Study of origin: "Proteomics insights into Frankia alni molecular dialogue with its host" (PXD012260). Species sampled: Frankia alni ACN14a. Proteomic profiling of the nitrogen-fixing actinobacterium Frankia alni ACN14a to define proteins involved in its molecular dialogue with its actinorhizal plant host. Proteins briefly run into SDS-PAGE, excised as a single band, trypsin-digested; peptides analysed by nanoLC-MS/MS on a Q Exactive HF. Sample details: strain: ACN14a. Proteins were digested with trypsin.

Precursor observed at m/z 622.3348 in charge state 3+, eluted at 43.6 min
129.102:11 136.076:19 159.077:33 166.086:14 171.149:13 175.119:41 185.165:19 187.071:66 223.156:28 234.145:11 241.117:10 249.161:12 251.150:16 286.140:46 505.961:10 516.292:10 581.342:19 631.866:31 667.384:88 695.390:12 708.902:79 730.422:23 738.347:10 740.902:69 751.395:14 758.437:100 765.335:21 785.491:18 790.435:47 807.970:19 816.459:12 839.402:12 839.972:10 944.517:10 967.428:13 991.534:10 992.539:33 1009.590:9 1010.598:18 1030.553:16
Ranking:
1) DAVVM(ox)ATYGRPTISLVR [very high]
Chemical formula: C81H137N23O25S
Intensity explained: 65%
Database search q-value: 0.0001
Protein: Acetylornithine aminotransferase (argD, Q0RFA9)
Explained peaks: [(175.119, "y1 +R"), (785.491, "y7"), (581.342, "y10++ +YGR"), (631.866, "y11++ +T"), (667.384, "y12++ +A"), (740.902, "y13++ +M(ox)"), (790.435, "y14++ +V"), (839.972, "y15++ +V"), (187.071, "b2 +DA"), (286.140, "b3 +V"), (708.902, "y13-CH4SO++"), (758.437, "y14-CH4SO++"), (807.970, "y15-CH4SO++"), (159.077, "a2"), (136.076, "immonium Y")]